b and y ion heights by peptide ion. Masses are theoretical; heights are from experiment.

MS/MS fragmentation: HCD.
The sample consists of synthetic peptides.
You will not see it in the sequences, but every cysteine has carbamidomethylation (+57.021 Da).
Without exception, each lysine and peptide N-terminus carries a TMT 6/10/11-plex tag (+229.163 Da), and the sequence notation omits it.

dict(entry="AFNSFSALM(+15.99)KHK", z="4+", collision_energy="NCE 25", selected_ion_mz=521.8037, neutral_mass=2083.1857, moz=np.array([257.171,290.869,301.207,339.881,376.276,377.576,401.255,430.265,435.800,448.276,479.288,508.299,509.318,513.335,562.319,565.860,570.313,595.336,601.378,644.894,649.351,718.428,761.944,786.436,796.419,883.451,954.488,1067.572]), relInt=np.array([7,2,2,5,11,16,12,21,22,7,9,7,48,18,19,38,6,2,37,100,61,13,2,5,14,10,19,3]), annotation=["y2++","y3+++","b1","y4+++","y1","y5+++","y6+++","y7+++","y3++","b2","y8+++","y9+++","y4++","y2","b3","y5++","b11+++","y11+++","y6++","y7++","b4","y8++","y9++","b10++","b5","b6","b7","b8"])

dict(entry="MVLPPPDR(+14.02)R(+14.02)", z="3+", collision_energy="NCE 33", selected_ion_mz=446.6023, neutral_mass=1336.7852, moz=np.array([180.129,189.135,237.643,286.169,334.696,359.251,361.211,383.222,439.764,460.279,474.278,489.298,571.331,573.363,668.384,670.416,765.437,979.548,1149.665]), relInt=np.array([36,21,2,1,6,7,14,32,5,58,2,5,10,100,8,1,5,3,1]), annotation=["y2++","y1","y3++","y4++","y5++","y2","b1","y6++","y7++","b2","y3","y8++","y4","b3","y5","b4","y6","b7","b8"])

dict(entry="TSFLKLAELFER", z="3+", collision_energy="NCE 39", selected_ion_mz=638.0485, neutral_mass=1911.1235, moz=np.array([175.119,226.119,304.162,331.218,418.250,451.230,518.334,564.314,565.318,574.876,610.394,617.871,674.414,674.916,678.402,693.357,731.458,747.948,764.394,791.464,804.992,869.513]), relInt=np.array([100,2,5,17,9,4,37,25,17,24,27,10,14,85,6,5,37,7,9,17,12,25]), annotation=["y1","y3++","y2","b1","b2","y3","b5++","y4","b3","b6++","b7++","y8++","y9++","b8++","b4","y5","b9++","y10++","y6","y11++","b10++","b11++"])

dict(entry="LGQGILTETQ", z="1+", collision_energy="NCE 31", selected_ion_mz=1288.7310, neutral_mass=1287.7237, moz=np.array([147.076,248.124,343.254,400.276,478.214,528.334,585.356,591.298,698.440,761.404,811.524,912.572,946.484,1041.614,1142.662]), relInt=np.array([2,5,23,14,2,36,59,3,100,1,78,47,3,63,32]), annotation=["y1","y2","b1","b2","y4","b3","b4","y5","b5","y7","b6","b7","y9","b8","b9"])

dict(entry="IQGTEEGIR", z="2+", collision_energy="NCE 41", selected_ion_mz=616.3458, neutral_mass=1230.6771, moz=np.array([175.119,288.203,343.254,345.224,471.313,474.267,528.334,603.310,629.382,704.357,758.425,761.379,887.467,889.437,944.489]), relInt=np.array([100,6,51,79,30,42,17,5,26,5,41,22,24,29,43]), annotation=["y1","y2","b1","y3","b2","y4","b3","y5","b4","y6","b5","y7","b6","y8","b7"])